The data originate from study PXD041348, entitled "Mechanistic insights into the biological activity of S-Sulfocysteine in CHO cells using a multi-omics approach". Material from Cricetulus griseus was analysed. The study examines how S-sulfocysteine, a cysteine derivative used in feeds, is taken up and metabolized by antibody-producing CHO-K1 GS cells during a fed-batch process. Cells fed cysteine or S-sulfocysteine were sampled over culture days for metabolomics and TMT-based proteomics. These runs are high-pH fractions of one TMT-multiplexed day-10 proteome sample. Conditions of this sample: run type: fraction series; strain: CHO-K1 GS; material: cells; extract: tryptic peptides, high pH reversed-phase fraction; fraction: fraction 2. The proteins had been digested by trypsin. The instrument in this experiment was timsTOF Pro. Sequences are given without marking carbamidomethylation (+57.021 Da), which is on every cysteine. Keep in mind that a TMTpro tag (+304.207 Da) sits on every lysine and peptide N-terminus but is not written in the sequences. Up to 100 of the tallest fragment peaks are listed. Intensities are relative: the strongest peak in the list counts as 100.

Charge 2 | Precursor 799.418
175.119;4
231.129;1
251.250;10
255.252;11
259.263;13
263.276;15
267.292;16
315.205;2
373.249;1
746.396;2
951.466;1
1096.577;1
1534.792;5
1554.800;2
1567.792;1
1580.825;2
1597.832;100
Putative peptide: LNDSVTLSSSDR
Confidence: 60%
Close rivals: none close
Observed mass: 1596.821 Da
Fragment ions: 175.119 (y1), 951.466 (y9), 1597.832 (precursor)